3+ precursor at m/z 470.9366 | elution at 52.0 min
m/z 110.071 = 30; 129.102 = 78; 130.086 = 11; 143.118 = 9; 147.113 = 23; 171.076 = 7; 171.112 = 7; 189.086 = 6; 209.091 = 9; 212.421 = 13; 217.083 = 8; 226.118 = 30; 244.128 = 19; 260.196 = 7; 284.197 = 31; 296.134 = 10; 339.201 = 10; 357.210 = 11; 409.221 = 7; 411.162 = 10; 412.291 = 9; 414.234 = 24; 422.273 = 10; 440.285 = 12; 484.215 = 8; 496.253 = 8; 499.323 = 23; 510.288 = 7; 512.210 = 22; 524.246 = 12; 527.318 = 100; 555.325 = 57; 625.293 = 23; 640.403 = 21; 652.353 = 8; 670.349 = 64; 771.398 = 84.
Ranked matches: {"DKLGLITDGTHIK": "firm"}
PTMs: none
Molecular formula: C62H107N17O20
Theoretical neutral mass: 1409.7878 Da
Mass error: +0.1 ppm
Bonds covered: 9 of 12
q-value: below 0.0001
Neutral mass: 1409.788 Da
Residues whose order the peaks leave open: D1-K2, G9-H11
Ion assignments:
m/z 110.071 = 30 imm. H; 129.102 = 78 y1-H2O; 130.086 = 11 y1-NH3; 143.118 = 9 LG-CO internal; 147.113 = 23 y1; 171.076 = 7 none; 171.112 = 7 LG internal; 189.086 = 6 TD-CO internal; 209.091 = 9 none; 212.421 = 13 none; 217.083 = 8 TD internal; 226.118 = 30 b2-H2O; 244.128 = 19 b2; 260.196 = 7 y2; 284.197 = 31 LGL internal; 296.134 = 10 GTH internal; 339.201 = 10 b3-H2O; 357.210 = 11 b3; 409.221 = 7 GTHI internal; 411.162 = 10 DGTH internal; 412.291 = 9 KLGL internal; 414.234 = 24 b4; 422.273 = 10 none; 440.285 = 12 none; 484.215 = 8 none; 496.253 = 8 none; 499.323 = 23 a5; 510.288 = 7 b5-NH3; 512.210 = 22 none; 524.246 = 12 none; 527.318 = 100 b5; 555.325 = 57 y5; 625.293 = 23 none; 640.403 = 21 b6; 652.353 = 8 none; 670.349 = 64 y6; 771.398 = 84 y7.

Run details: In terms of species, the sample is from Microbacterium sp. Conditions of this sample: strain: Viu2A. The proteins had been digested by trypsin. The experiment used Q Exactive HF as its mass spectrometer.